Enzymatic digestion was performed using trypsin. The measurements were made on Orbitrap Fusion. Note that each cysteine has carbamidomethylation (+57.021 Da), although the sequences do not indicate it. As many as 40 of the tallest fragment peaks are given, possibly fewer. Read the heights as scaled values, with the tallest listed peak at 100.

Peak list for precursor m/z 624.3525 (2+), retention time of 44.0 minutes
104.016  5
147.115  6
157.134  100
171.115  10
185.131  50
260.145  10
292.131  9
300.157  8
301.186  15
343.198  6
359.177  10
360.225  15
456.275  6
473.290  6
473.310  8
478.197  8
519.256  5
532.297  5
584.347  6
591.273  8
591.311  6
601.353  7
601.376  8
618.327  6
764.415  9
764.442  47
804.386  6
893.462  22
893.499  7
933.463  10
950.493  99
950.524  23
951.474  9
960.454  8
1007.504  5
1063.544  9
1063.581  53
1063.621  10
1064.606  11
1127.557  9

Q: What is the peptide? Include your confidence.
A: AILGEYQLNVK (firm)

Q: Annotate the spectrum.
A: 147.115 (y1); 360.225 (y3); 473.310 (y4); 601.376 (y5); 301.186 (y5²⁺); 764.442 (y6); 893.462 (y7); 950.493 (y8); 1063.581 (y9); 532.297 (y9²⁺); 185.131 (b2); 343.198 (y3-NH3); 456.275 (y4-NH3); 584.347 (y5-NH3); 933.463 (y8-NH3); 157.134 (a2); 171.115 (int. LG); 292.131 (int. YQ); 300.157 (int. LGE); 478.197 (int. GEYQ); 519.256 (int. YQLN)

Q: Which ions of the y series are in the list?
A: y1, y3, y4, y5, y6, y7, y8 and y9.